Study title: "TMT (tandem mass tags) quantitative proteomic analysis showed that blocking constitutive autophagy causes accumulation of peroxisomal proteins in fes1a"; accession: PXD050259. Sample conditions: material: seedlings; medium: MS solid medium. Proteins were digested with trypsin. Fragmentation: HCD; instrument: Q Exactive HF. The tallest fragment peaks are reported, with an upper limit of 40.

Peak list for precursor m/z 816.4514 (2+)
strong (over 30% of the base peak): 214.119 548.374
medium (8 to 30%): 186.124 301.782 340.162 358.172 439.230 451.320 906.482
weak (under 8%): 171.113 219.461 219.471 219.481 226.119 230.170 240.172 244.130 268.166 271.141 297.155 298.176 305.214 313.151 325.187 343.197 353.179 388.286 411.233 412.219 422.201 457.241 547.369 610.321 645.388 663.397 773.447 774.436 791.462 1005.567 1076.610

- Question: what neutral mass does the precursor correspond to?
  Mass (neutral) 1630.888 Da, computed as (m/z − 1.00728) × 2.

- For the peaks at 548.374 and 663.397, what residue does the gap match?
  The residue mass of aspartate (D) is 115.027, which matches the gap of 115.023.

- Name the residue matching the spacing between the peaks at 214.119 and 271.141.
  Gap of 57.022 observed, consistent with residue mass 57.021 for glycine (G).

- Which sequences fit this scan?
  {"NVGSVVAVDQDPK[TMTpro]": 0.99}

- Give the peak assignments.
  171.113 (int(VA)), 186.124 (a2), 214.119 (b2), 226.119 (int(VGS-H2O)), 244.130 (int(VGS)), 271.141 (b3), 305.214 (tag ion), 340.162 (b4-H2O), 343.197 (int(VGSV)), 358.172 (b4), 439.230 (b5-H2O), 451.320 (y1), 457.241 (b5), 548.374 (y2), 610.321 (b7-NH3), 645.388 (y3-H2O), 663.397 (y3), 773.447 (y4-H2O), 774.436 (y4-NH3), 791.462 (y4), 906.482 (y5)

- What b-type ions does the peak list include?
  b2, b3, b4 and b5.